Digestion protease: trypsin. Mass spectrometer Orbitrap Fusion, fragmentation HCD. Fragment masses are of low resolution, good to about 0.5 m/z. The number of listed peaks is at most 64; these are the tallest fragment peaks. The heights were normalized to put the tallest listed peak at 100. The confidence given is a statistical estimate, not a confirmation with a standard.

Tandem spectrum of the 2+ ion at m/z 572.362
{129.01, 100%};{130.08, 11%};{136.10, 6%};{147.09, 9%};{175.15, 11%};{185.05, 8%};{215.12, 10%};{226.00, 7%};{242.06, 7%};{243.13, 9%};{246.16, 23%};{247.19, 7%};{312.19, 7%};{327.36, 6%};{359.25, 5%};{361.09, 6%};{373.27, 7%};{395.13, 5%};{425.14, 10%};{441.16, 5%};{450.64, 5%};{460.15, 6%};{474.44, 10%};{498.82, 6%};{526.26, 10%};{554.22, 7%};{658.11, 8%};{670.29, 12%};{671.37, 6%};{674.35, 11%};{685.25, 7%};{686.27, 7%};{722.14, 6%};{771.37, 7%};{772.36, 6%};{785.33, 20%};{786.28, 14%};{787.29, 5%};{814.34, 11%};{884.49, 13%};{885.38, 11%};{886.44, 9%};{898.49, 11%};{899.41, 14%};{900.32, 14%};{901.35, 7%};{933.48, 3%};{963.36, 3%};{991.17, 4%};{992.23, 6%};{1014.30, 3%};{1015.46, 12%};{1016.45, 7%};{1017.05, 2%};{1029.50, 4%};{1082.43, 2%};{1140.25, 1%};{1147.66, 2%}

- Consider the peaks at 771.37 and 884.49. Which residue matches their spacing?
  The gap equals 113.12 and corresponds to leucine or isoleucine (L/I), which has a residue mass of 113.08.

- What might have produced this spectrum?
  * KMITPTIIKV	0.99

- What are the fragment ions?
  242.06  b2-H2O
243.13  b2-NH3
246.16  y2
359.25  y3
373.27  b3
474.44  b4
554.22  b5-NH3
670.29  y6
671.37  y6 iso1
771.37  y7
785.33  b7
884.49  y8
898.49  b8
1015.46  y9
1016.45  y9 iso1